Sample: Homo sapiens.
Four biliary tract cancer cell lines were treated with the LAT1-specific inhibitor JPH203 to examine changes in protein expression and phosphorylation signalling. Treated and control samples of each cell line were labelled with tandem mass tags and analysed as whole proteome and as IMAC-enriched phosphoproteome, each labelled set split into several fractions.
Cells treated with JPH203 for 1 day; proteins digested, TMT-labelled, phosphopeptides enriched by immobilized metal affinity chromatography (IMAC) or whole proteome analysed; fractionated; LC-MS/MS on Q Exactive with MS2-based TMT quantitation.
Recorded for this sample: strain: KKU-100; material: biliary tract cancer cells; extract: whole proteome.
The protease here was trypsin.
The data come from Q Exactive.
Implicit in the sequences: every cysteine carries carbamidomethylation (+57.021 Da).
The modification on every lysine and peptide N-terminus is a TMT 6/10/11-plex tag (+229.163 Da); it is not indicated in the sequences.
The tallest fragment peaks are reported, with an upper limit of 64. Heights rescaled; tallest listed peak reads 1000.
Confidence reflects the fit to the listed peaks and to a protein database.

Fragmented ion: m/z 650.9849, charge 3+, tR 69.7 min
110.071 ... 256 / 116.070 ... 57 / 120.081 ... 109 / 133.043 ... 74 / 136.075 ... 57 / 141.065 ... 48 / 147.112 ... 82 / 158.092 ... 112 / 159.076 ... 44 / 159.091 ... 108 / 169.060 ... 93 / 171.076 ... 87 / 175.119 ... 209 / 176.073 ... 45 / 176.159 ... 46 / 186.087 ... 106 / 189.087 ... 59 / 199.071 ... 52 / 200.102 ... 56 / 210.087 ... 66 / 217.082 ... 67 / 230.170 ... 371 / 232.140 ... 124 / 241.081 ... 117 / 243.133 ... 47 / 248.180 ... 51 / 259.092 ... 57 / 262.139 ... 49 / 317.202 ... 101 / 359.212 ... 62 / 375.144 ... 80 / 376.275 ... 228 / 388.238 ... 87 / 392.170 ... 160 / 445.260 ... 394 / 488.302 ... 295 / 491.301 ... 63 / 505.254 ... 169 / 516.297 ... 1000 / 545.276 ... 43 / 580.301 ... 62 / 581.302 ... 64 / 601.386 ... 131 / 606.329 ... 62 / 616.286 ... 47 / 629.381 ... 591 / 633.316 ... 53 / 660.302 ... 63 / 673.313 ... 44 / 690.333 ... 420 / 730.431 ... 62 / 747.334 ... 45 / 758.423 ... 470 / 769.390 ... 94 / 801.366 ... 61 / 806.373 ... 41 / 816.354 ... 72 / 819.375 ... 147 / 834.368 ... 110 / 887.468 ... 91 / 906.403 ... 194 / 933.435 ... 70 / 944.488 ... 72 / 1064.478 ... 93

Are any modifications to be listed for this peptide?
No modifications to list.

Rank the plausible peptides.
SAGALEEGTSEGQLCGR
Confidence: confident

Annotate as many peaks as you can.
133.043	C(cam) immonium
141.065	internal GT-H2O
158.092	y1-NH3
159.076	internal GT
171.076	internal TS-H2O
175.119	y1
186.087	internal GQ
189.087	internal TS
199.071	internal SE-H2O
200.102	internal AGA
217.082	internal SE
230.170	cleaved tag
232.140	y2
241.081	internal EE-H2O
243.133	internal LE
259.092	internal EE
317.202	b1
375.144	y3-NH3
388.238	b2
392.170	y3
445.260	b3
488.302	a4
505.254	y4
516.297	b4
601.386	a5
616.286	y5-NH3
629.381	b5
633.316	y5
673.313	y6-NH3
690.333	y6
730.431	a6
758.423	b6
801.366	y7-H2O
819.375	y7
887.468	b7
906.403	y8
944.488	b8
1064.478	y10
Probably mixed in: EGEDSSVIHYDDK, charge 3, m/z 651.33; its peaks: y1 376.275, y2 491.301, b3 545.276, y3 606.329, b4 660.302, b5 747.334, y4 769.390, b6 834.368, b7 933.435